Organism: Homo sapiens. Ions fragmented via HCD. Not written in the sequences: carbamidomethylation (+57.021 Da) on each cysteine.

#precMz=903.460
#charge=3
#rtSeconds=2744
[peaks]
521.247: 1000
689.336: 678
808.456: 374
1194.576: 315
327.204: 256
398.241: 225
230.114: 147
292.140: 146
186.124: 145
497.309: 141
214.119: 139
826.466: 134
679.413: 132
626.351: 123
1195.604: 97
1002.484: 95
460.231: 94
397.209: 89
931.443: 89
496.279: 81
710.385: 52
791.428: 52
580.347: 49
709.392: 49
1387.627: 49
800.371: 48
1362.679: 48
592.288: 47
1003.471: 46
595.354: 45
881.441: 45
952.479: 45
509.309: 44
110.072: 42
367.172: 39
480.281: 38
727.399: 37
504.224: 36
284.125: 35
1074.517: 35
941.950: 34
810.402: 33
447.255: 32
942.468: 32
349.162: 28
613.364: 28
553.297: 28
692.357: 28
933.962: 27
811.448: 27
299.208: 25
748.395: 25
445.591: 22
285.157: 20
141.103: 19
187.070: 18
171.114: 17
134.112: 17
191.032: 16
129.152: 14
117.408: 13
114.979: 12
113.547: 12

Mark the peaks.
mz,ion
521.247,y5
689.336,y7
808.456,b8-H2O
327.204,b3
398.241,b4
230.114,y2
292.140,internal PGH
186.124,a2
497.309,b5
214.119,b2
826.466,b8
626.351,b6
1002.484,y10
460.231,internal PAPGH
397.209,internal PGEL
931.443,y9
496.279,internal PGELV
709.392,b7-H2O
1387.627,y14
800.371,y8-NH3
592.288,y6
110.072,immonium H
367.172,y3
480.281,b5-NH3
727.399,b7
504.224,y5-NH3
284.125,internal PGE
941.950,y19 2+
349.162,y3-H2O
553.297,internal PGELVG
299.208,a3
187.070,internal GE
171.114,internal AV

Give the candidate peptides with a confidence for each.
NVLAVETVPGELVGEQAANQPAPGHPN
Reliability: 0.99

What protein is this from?
TBC1 domain family member 2B (TBC1D2B, Q9UPU7), residues 187 to 213.